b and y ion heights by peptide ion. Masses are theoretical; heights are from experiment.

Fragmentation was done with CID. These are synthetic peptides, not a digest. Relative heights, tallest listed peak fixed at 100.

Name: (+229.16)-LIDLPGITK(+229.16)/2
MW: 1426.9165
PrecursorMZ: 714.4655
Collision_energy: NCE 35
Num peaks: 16
343.254 14 b1+
376.276 7 y1+
456.338 11 b2+
477.323 12 y2+
571.365 100 b3+
590.407 3 y3+
647.429 10 y4+
684.449 39 b4+
744.482 67 y5+
781.502 2 b5+
838.524 3 b6+
857.566 61 y6+
951.608 6 b7+
972.593 16 y7+
1052.655 2 b8+
1085.677 13 y8+

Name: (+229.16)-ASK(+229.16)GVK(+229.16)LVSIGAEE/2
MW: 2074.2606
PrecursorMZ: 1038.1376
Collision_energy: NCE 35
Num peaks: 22
605.278 2 y6+
686.468 60 b7++
736.002 100 b8++
745.497 7 b3+
779.518 85 b9++
802.519 6 b4+
817.430 1 y8+
836.060 50 b10++
844.522 3 y12++
864.571 68 b11++
888.038 7 y13++
900.090 55 b12++
901.587 11 b5+
964.611 99 b13++
1174.688 9 y9+
1258.845 7 b6+
1273.756 2 y10+
1330.778 8 y11+
1371.929 6 b7+
1470.997 12 b8+
1558.030 2 b9+
1775.068 2 y13+

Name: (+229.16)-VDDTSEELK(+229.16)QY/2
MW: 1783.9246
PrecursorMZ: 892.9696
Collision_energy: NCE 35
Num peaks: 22
329.239 9 b1+
444.266 30 b2+
559.292 78 b3+
613.827 1 y8++
660.340 6 b4+
667.398 18 y3+
671.340 3 y9++
728.854 3 y10++
738.403 74 b9++
747.372 6 b5+
780.482 24 y4+
802.433 100 b10++
876.415 17 b6+
909.524 13 y5+
1005.457 24 b7+
1038.567 6 y6+
1118.542 15 b8+
1125.599 13 y7+
1226.647 78 y8+
1341.674 30 y9+
1456.700 21 y10+
1475.799 1 b9+

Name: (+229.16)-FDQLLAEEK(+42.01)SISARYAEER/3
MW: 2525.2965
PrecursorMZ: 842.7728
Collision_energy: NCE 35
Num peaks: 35
304.162 15 y2+
377.239 5 b1+
412.206 1 y6++
433.204 1 y3+
447.725 3 y7++
491.241 1 y8++
492.266 27 b2+
504.241 2 y4+
547.783 2 y9++
591.299 3 y10++
620.324 9 b3+
667.305 8 y5+
673.364 1 b9++
676.352 22 y11++
716.880 2 b10++
733.408 18 b4+
740.873 18 y12++
773.422 1 b11++
805.394 4 y13++
816.938 2 b12++
846.492 6 b5+
897.455 6 y15++
917.529 13 b6+
930.507 5 b14++
953.997 6 y16++
981.475 2 y8+
1012.039 5 b15++
1018.026 38 y17++
1046.572 14 b7+
1047.557 17 b16++
1075.540 13 y18++
1112.078 100 b17++
1175.615 11 b8+
1176.600 41 b18++
1345.720 2 b9+

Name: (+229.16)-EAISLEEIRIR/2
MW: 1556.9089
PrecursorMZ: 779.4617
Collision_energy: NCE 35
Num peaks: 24
288.203 12 y2+
359.213 44 b1+
430.250 44 b2+
444.304 8 y3+
508.298 4 y8++
543.334 44 b3+
557.388 64 y4+
564.840 4 y9++
600.359 92 y10++
630.366 24 b4+
635.864 56 b9++
686.431 40 y5+
692.406 32 b10++
743.450 24 b5+
815.473 12 y6+
872.493 68 b6+
928.557 12 y7+
1001.535 100 b7+
1015.589 36 y8+
1114.619 16 b8+
1128.674 16 y9+
1199.711 28 y10+
1270.720 20 b9+
1383.804 28 b10+

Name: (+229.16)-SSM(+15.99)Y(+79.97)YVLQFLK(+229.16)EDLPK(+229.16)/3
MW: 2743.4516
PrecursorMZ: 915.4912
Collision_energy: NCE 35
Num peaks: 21
376.276 6 y1+
473.328 8 y2+
586.413 10 y3+
650.916 2 y7++
701.440 3 y4+
724.450 4 y8++
788.479 2 y9++
830.482 4 y5+
845.021 3 y10++
894.555 100 y11++
957.363 3 b5+
976.087 1 y12++
1022.517 2 b12++
1056.431 1 b6+
1080.030 18 b13++
1136.573 6 b14++
1169.515 1 b7+
1171.120 1 y14++
1187.740 1 y6+
1214.636 2 y15++
1297.574 1 b8+

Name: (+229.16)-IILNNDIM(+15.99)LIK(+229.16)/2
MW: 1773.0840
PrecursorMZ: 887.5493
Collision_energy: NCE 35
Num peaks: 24
343.254 56 b1+
376.276 100 y1+
456.338 32 b2+
489.360 28 y2+
546.320 8 y7++
569.422 24 b3+
602.444 32 y3+
603.342 20 y8++
659.884 8 y9++
683.465 44 b4+
716.426 20 y10++
749.479 20 y4+
797.508 36 b5+
862.563 56 y5+
912.535 60 b6+
977.590 8 y6+
1025.619 32 b7+
1091.633 8 y7+
1172.655 16 b8+
1205.676 28 y8+
1285.739 24 b9+
1318.760 20 y9+
1398.823 36 b10+
1431.844 32 y10+

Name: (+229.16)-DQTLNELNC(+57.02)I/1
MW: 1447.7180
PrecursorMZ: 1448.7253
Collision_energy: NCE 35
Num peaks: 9
473.256 10 b2+
574.303 18 b3+
687.387 29 b4+
801.430 49 b5+
930.473 100 b6+
1043.557 69 b7+
1104.535 4 y9+
1157.600 68 b8+
1317.631 33 b9+

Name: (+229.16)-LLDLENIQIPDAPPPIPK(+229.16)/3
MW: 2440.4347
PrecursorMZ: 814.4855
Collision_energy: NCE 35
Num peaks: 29
343.254 31 b1+
376.276 100 y1+
390.763 6 y5++
439.289 66 y6++
456.338 22 b2+
473.328 31 y2+
474.808 12 y7++
532.321 9 y8++
571.365 12 b3+
580.847 44 y9++
586.413 25 y3+
637.390 9 y10++
683.465 56 y4+
701.419 53 y11++
757.961 41 y12++
780.518 59 y5+
877.571 44 y6+
927.535 12 b6+
936.046 6 y15++
948.608 25 y7+
993.559 16 y16++
1040.619 12 b7+
1050.101 34 y17++
1063.635 9 y8+
1160.688 16 y9+
1168.677 9 b8+
1281.762 34 b9+
1401.830 12 y11+
1564.878 16 b12+

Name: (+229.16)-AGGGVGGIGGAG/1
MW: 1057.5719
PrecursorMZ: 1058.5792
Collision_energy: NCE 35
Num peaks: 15
301.207 2 b1+
358.229 7 b2+
415.250 11 b3+
472.272 27 b4+
488.246 2 y7+
571.340 49 b5+
628.362 35 b6+
644.336 1 y9+
685.383 93 b7+
701.358 2 y10+
758.379 8 y11+
798.467 100 b8+
855.489 59 b9+
912.510 70 b10+
983.547 97 b11+

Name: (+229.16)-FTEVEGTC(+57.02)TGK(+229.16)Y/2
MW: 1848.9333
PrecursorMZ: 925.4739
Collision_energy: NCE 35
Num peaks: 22
377.239 16 b1+
478.286 10 b2+
539.339 6 y2+
572.779 1 y8++
596.361 15 y3+
607.329 54 b3+
697.408 14 y4+
706.397 35 b4+
834.937 80 b11++
835.440 100 b5+
857.439 22 y5+
892.461 17 b6+
958.487 11 y6+
993.509 12 b7+
1015.508 76 y7+
1144.551 47 y8+
1153.540 7 b8+
1243.619 33 y9+
1254.587 7 b9+
1311.609 4 b10+
1372.662 13 y10+
1473.709 24 y11+